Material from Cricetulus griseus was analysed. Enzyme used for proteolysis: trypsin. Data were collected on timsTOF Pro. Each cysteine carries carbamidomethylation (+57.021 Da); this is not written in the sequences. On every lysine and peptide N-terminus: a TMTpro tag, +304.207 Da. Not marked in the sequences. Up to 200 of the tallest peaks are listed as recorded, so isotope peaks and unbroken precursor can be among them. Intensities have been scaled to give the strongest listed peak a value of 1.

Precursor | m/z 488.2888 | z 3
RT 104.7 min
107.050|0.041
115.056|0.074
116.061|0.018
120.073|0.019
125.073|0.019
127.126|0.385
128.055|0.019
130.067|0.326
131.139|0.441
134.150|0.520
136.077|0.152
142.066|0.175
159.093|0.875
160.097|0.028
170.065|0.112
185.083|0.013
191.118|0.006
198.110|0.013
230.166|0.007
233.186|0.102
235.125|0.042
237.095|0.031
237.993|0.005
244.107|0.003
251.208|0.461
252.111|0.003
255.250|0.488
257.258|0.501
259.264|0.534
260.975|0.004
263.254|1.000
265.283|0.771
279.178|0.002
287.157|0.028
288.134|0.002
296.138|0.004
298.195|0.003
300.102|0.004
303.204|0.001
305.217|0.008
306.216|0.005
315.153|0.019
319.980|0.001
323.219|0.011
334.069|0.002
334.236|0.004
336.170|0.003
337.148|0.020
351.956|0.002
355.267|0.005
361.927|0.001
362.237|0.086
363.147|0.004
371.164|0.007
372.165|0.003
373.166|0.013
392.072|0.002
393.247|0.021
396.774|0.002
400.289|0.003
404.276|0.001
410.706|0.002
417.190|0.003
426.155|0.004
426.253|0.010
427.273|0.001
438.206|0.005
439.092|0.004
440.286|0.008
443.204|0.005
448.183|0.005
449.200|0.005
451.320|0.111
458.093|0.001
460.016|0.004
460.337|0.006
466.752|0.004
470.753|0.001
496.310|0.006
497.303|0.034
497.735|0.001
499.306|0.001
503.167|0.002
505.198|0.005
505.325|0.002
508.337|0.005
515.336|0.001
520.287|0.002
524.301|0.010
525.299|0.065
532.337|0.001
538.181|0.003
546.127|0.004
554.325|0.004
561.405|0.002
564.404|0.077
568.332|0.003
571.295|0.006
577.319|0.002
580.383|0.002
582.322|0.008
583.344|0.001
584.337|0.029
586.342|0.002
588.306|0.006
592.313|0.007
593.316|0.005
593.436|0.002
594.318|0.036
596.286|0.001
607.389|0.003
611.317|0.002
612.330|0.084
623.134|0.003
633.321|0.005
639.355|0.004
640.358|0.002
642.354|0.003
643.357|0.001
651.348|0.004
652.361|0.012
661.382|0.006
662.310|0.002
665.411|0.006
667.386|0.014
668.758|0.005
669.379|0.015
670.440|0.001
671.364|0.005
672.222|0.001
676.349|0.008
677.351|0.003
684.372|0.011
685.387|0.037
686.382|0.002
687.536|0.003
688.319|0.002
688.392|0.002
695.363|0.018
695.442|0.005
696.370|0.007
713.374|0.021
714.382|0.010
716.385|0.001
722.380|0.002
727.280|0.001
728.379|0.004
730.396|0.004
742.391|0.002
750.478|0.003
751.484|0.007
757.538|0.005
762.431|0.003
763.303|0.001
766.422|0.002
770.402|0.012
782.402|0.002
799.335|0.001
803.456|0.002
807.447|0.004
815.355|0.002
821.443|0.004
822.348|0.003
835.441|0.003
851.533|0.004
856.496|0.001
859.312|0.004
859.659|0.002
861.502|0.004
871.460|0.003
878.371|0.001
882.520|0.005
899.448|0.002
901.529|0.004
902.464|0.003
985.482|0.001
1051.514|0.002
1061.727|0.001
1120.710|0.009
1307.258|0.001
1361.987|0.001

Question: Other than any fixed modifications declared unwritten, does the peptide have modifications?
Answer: Nope.

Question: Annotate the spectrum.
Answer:
- y1, 451.320
- y2, 564.404
- y3, 750.478
- y4, 851.533
- b1, 362.237
- b2, 525.299
- b3, 612.330
- b4, 713.374
- b3-H2O, 594.318
- b4-H2O, 695.363
- a2, 497.303
- a3, 584.337
- a4, 685.387
- imm. Y, 136.077
- imm. W, 159.093
- whole tag, 305.217
- tag reporter, 127.126
- tag reporter, 131.139
- tag reporter, 134.150
- imm. W iso1, 160.097
- b4-H2O iso1, 696.370
- b4 iso1, 714.382

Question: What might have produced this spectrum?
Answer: GYSTWLK, very strong

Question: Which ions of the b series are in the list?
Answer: b1, b2, b3 and b4.